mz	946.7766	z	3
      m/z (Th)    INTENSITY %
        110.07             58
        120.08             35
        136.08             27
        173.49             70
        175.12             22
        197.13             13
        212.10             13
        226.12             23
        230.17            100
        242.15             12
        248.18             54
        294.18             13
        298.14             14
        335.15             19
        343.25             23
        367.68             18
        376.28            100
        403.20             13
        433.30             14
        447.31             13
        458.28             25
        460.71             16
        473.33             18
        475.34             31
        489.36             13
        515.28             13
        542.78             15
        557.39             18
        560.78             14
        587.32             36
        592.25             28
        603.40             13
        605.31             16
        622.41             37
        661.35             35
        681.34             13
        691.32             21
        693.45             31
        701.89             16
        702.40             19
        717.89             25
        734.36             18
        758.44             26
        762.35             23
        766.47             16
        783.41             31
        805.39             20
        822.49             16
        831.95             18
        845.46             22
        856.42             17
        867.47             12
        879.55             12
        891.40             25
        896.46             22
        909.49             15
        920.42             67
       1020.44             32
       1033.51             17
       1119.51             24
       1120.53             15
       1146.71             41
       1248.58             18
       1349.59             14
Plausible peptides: {"[TMT6plex]-K[Succinyl]M[Oxidation]EADLSQLQTEVEEAVQEC[Carbamidomethyl]R": "probable"}
Modified residues: a TMT 6/10/11-plex tag on the N-terminus, succinylation on K1, oxidation on M2 and carbamidomethylation on C20 | Elemental formula: C113[13C]4H193N30[15N]O46S2 | Mass error: -6.4 ppm | Intensity explained: 34% | Precursor neutral mass: 2837.308 Da
Annotation: y1+ at 175.12, y2+ at 335.15, y4+ at 592.25, y5+ at 691.32, y6+ at 762.35, y7+ at 891.40, y8+ at 1020.44, y9+ at 1119.51, y11+ at 1349.59, b1+ at 458.28, b2+ at 605.31, b3+ at 734.36, b3++ at 367.68, b4+ at 805.39, b4++ at 403.20, b5+ at 920.42, b5++ at 460.71, b6+ at 1033.51, b7++ at 560.78, b9++ at 681.34, b5-CH4SO+ at 856.42, tag ion at 230.17

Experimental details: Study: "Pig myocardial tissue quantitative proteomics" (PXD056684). In terms of species, the sample is from Sus scrofa domesticus. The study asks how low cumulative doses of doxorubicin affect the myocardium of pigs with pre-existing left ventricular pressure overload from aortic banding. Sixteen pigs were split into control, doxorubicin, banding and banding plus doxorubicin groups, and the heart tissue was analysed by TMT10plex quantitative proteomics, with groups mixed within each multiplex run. Experimental condition: strain: Large White; material: myocardial tissue. Digestion of the proteins employed trypsin. Instrument = Orbitrap Fusion; fragmentation = HCD.